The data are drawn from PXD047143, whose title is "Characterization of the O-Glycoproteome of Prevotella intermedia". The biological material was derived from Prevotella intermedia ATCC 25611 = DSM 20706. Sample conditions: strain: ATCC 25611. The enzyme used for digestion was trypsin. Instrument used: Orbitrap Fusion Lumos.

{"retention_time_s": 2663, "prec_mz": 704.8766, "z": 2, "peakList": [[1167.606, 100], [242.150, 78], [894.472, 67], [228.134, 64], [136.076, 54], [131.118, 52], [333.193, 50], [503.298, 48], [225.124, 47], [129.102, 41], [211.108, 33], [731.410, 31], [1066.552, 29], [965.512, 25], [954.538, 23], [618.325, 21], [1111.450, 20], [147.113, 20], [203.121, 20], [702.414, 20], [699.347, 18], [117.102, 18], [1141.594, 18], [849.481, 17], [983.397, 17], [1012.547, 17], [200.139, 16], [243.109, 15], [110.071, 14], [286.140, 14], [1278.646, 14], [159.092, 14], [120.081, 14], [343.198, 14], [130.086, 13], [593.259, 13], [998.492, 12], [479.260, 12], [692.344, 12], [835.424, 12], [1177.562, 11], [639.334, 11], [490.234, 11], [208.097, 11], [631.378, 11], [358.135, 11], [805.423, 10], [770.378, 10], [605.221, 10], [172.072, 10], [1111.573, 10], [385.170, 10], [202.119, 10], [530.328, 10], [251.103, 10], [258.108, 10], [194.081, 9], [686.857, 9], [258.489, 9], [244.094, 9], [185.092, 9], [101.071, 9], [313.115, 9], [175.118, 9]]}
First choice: LQTTAYLN(deam)GIWK
Confidence in the match: 99%
Next best: none close
Modified residues: deamidation on N8 | Calculated mass: 1407.7398 Da | Share of listed intensity explained: 51% | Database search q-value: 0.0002 | Protein match: Signal peptide peptidase SppA (sppA, A0AAJ3V9M8) | Protein's organism: Prevotella intermedia | Order not fixed by the main ion series: L1-Q2, G9-I10
Matched peaks: {"101.071": "immonium Q", "129.102": "y1-H2O", "130.086": "y1-NH3", "136.076": "immonium Y", "147.113": "y1", "159.092": "immonium W", "225.124": "b2-NH3", "242.150": "b2", "286.140": "int LN(deam)G", "333.193": "y2", "343.198": "b3", "503.298": "y4", "618.325": "y5", "639.334": "y11-H2O 2+", "731.410": "y6", "894.472": "y7", "965.512": "y8", "1066.552": "y9", "1167.606": "y10", "1278.646": "y11-NH3"}